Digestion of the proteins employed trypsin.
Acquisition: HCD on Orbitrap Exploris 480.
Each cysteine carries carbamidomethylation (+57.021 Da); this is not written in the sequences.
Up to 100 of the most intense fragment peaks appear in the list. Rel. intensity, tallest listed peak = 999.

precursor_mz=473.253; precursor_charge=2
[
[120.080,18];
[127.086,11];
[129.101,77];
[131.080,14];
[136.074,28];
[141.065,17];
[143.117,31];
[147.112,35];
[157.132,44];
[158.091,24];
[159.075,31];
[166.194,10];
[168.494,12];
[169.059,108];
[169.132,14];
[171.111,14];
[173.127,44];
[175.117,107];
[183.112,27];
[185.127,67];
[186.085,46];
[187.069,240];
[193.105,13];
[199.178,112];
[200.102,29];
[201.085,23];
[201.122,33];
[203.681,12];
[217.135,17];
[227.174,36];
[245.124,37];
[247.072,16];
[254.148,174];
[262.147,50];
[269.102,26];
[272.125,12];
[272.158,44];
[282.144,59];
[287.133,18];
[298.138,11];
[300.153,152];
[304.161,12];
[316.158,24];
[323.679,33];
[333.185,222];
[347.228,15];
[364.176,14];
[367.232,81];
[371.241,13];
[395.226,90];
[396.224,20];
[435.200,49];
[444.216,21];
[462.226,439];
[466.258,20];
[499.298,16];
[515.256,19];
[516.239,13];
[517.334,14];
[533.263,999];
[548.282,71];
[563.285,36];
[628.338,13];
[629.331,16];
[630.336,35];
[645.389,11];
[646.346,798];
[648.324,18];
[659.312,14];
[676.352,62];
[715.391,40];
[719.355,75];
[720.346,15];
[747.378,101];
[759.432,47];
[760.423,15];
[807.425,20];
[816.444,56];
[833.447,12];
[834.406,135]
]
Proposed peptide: EGILAEASR
Assignment confidence: 0.99
Also possible: none
Modifications: none | Calculated monoisotopic mass: 944.4927 Da | Neutral mass: 944.491 Da | Order taken from the database: none
Ion assignments: internal GI-CO at 143.117, internal LA-CO at 157.132, y1-NH3+ at 158.091, a2+ at 159.075, b2-H2O+ at 169.059, internal GI at 171.111, y1+ at 175.117, internal LA at 185.127, b2+ at 187.069, internal IL-CO at 199.178, internal AE at 201.085, internal IL at 227.174, y2-NH3+ at 245.124, y2+ at 262.147, a3+ at 272.158, b3-H2O+ at 282.144, b3+ at 300.153, y3-NH3+ at 316.158, y6++ at 323.679, y3+ at 333.185, b4-H2O+ at 395.226, y4-H2O+ at 444.216, y4+ at 462.226, b5-H2O+ at 466.258, y5-H2O+ at 515.256, y5-NH3+ at 516.239, y5+ at 533.263, y6-H2O+ at 628.338, y6+ at 646.346, y7+ at 759.432, y8+ at 816.444
Probable second peptide in the scan: LSAQIMER [z=2] - b2+ at 201.122, y2+ at 304.161, y3+ at 435.200, y4+ at 548.282, y6+ at 747.378, y7+ at 834.406